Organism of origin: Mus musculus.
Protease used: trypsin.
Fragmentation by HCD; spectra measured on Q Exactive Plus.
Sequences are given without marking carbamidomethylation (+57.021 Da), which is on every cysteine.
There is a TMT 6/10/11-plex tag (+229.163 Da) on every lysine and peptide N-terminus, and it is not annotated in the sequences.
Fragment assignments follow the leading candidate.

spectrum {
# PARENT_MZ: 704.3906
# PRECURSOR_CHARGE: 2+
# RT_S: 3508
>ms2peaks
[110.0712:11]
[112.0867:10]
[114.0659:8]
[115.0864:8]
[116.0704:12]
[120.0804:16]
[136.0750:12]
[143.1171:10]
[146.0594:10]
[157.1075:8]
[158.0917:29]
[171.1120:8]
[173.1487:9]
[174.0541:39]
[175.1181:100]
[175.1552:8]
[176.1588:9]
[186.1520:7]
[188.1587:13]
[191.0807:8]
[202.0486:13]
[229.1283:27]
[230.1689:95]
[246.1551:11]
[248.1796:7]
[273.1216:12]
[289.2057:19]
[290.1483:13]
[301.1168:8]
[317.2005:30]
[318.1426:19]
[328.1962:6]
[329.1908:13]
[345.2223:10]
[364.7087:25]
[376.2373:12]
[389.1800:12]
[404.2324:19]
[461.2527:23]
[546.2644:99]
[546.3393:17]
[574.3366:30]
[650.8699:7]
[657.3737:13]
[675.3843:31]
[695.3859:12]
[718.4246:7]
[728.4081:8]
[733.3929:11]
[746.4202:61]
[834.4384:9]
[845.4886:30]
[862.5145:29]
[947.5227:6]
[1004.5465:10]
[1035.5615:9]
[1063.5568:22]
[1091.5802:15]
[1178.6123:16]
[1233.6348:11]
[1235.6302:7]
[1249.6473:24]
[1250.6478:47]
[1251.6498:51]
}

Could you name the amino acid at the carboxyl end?
R = arginine.

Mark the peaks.
y1 +R: 175.12
y2 +A: 246.16
y3 +V: 345.22
y6 +AVW(diox): 733.39
y7 +T: 834.44
y8 +L: 947.52
y9 +G: 1004.55
y10 +S: 1091.58
b1 +S: 317.20
b2 +S: 404.23
b3 +G: 461.25
b4 +L: 574.34
b5 +T: 675.38
b6 +A: 746.42
b7 +V: 845.49
b8 +W(diox): 1063.56
y1-H2O: 157.11
y1-NH3: 158.09
y2-NH3: 229.13
y3-NH3: 328.20
y4-NH3: 546.26
b5-H2O: 657.37
b6-H2O: 728.41
a1: 289.21
a2: 376.24
a4: 546.34
a6: 718.42
a8: 1035.56
precursor-H2O 2+: 695.39
GL-CO internal: 143.12
GL internal: 171.11
VW(diox)-CO internal: 290.15
VW(diox) internal: 318.14
AVW(diox) internal: 389.18
immonium R-NH3: 112.09
whole tag: 230.17

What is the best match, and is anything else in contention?
SSGLTAVW(diox)VAR
Match probability: 90%